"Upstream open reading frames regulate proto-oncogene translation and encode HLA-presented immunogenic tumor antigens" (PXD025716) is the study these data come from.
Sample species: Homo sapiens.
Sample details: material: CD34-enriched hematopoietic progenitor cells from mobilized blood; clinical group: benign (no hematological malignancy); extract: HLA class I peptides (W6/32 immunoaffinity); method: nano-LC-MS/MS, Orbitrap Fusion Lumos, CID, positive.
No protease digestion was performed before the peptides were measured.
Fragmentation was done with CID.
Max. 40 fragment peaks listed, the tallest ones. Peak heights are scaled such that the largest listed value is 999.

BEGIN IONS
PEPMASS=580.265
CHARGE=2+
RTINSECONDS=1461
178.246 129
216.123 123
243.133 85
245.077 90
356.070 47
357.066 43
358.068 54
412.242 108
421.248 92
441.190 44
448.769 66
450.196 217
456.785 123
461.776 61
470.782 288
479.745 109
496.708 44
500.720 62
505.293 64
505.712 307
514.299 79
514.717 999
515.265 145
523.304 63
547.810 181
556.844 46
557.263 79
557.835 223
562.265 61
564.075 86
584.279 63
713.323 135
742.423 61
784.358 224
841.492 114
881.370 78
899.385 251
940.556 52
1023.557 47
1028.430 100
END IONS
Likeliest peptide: GPRSADEADEL (0.99)
Mods: none | Theoretical neutral mass: 1158.5153 Da | Matched intensity: 49% | Cleavages seen: 5 of 10 | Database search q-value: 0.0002 | Source protein: Bromo adjacent homology domain-containing 1 protein (BAHD1, Q8TBE0) | Protein positions: 82-92 | Precursor neutral mass: 1158.515 Da | Stretches of unproven order: G1-D6
Assignments:
243.133  y2-H2O
245.077  DE internal
441.190  b9-H2O 2+
450.196  b9 2+
505.712  b10-H2O 2+
514.717  b10 2+
584.279  b6
713.323  b7
784.358  b8
881.370  b9-H2O
899.385  b9
1028.430  b10